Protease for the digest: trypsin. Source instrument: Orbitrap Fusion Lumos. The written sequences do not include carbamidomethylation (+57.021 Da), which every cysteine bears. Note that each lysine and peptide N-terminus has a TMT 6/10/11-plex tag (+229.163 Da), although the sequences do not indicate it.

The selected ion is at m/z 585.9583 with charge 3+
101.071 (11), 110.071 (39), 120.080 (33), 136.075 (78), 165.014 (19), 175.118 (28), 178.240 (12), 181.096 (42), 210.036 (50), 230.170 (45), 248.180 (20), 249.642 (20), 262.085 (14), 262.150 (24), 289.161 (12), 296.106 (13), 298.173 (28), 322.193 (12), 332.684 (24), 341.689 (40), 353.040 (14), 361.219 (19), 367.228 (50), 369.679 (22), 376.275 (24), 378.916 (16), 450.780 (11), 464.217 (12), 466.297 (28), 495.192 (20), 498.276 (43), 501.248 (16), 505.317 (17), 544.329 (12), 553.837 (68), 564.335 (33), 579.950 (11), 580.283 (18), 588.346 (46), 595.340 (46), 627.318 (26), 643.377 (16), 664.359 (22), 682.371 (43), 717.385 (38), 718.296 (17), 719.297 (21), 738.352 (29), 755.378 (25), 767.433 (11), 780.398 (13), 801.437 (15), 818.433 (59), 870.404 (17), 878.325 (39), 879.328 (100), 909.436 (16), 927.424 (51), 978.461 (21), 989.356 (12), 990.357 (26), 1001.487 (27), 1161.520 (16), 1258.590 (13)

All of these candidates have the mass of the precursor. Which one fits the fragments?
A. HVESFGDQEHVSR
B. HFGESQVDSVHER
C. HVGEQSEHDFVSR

A, peptide HVESFGDQEHVSR. b and y ions that find a matching peak: 20 for A, 3 for B and 5 for C.

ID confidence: confident, 99%
Fragment assignments: y1 at 175.118, y2 at 262.150, y3 at 361.219, y4 at 498.276, y4^2 at 249.642, y5 at 627.318, y6 at 755.378, y7 at 870.404, y8 at 927.424, y8^2 at 464.217, y10 at 1161.520, b1 at 367.228, b2 at 466.297, b3 at 595.340, b3^2 at 298.173, b4 at 682.371, b4^2 at 341.689, b7 at 1001.487, b7^2 at 501.248, b9 at 1258.590, y6-17 at 738.352, y6-17^2 at 369.679, b4-18 at 664.359, b4-18^2 at 332.684, prec-18^3 at 579.950, prec-17^3 at 580.283, immonium Q at 101.071, immonium H at 110.071, immonium F at 120.080, tag ion at 230.170